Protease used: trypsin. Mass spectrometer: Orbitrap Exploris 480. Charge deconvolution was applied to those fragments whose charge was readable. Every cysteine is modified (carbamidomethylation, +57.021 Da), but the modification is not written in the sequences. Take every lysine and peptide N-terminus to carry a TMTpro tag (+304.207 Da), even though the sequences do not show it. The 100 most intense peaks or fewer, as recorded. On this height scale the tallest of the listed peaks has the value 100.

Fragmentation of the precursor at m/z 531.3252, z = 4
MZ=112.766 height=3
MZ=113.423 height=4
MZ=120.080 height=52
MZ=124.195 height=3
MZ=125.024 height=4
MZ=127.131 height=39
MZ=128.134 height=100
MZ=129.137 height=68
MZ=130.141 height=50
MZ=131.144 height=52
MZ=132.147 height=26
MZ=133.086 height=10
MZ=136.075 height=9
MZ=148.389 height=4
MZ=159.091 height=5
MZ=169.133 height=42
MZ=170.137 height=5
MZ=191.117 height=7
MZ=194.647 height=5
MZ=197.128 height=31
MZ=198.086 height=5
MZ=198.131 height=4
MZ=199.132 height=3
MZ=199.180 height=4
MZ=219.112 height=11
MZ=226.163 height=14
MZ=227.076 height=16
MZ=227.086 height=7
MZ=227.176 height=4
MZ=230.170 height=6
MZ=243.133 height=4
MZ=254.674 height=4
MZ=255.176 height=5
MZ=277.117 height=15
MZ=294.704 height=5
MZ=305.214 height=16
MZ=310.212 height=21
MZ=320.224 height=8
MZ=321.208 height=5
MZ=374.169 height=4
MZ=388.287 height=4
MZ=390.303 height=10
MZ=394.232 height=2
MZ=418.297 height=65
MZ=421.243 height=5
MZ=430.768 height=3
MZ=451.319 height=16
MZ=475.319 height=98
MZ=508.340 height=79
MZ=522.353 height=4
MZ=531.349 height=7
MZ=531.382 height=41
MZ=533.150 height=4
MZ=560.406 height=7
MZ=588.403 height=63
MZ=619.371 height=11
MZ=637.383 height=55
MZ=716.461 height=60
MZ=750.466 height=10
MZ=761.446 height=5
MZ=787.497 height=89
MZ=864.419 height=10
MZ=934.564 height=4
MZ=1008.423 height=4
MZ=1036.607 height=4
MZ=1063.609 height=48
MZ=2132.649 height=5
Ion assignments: 451.319 y1 +K, 226.163 y1++, 508.340 y2 +G, 254.674 y2++, 637.383 y3 +E, 750.466 y4 +I, 418.297 b1 +L, 475.319 b2 +G, 588.403 b3 +I, 716.461 b4 +Q, 787.497 b5 +A, 934.564 b6 +F, 1063.609 b7 +E, 619.371 y3-H2O, 390.303 a1, 560.406 a3, 169.133 internal PV-CO, 191.117 internal AF-CO, 197.128 internal PV, 199.180 internal LI-CO, 219.112 internal AF, 227.176 internal LI, 243.133 internal IE, 277.117 internal FE, 310.212 internal PVL, 374.169 internal FEP, 120.080 imm(F), 305.214 cleaved tag, 127.131 reporter, 128.134 reporter, 129.137 reporter, 130.141 reporter, 131.144 reporter, 132.147 reporter, 170.137 internal PV-CO iso1, 198.131 internal PV iso1
Candidate: LGIQAFEPVLIEGK, probability 0.99
Molecular formula: C87[13C]14H166N18[15N]4O26
Calculated monoisotopic mass: 2121.2695 Da
Precursor error: +1.0 ppm
Explained intensity: 85%
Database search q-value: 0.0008
Neutral mass: 2121.272 Da
Stretches of unproven order: P8-L10